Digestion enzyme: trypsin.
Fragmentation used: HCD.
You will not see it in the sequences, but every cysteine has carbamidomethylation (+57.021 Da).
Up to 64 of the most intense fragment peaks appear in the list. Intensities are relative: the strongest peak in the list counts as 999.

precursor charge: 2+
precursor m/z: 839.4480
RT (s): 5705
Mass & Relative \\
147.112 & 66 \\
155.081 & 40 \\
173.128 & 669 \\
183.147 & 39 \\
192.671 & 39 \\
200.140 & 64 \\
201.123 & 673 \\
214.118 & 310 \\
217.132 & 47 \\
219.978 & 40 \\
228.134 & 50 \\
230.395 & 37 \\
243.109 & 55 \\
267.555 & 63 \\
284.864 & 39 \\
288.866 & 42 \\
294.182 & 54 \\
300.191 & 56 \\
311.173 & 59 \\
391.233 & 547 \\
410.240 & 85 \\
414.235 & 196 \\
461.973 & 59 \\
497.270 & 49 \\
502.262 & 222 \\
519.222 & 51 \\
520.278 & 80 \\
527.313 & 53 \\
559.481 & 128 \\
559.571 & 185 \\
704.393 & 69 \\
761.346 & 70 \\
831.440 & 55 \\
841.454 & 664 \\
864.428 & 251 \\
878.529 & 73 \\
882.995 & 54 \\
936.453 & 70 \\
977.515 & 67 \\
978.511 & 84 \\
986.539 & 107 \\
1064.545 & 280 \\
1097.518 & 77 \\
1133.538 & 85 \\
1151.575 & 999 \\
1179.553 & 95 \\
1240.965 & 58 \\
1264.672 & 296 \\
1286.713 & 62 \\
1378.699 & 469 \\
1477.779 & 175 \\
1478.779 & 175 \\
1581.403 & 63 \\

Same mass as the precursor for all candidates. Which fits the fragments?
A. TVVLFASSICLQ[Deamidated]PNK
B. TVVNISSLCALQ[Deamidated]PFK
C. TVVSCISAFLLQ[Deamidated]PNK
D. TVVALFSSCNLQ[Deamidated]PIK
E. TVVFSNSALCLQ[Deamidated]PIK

Best fit: B

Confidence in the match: very strong, 99%
Annotated peaks:
- 147.112: y1
- 173.128: a2
- 200.140: NI-CO internal
- 201.123: b2
- 214.118: VN internal
- 228.134: NI internal
- 294.182: y2
- 300.191: b3
- 391.233: y3
- 414.235: b4
- 502.262: y4-H2O
- 520.278: y4
- 527.313: b5
- 704.393: y6
- 864.428: y7
- 977.515: y8
- 1064.545: y9
- 1151.575: y10
- 1264.672: y11
- 1378.699: y12
- 1477.779: y13
- 1478.779: y13 M+1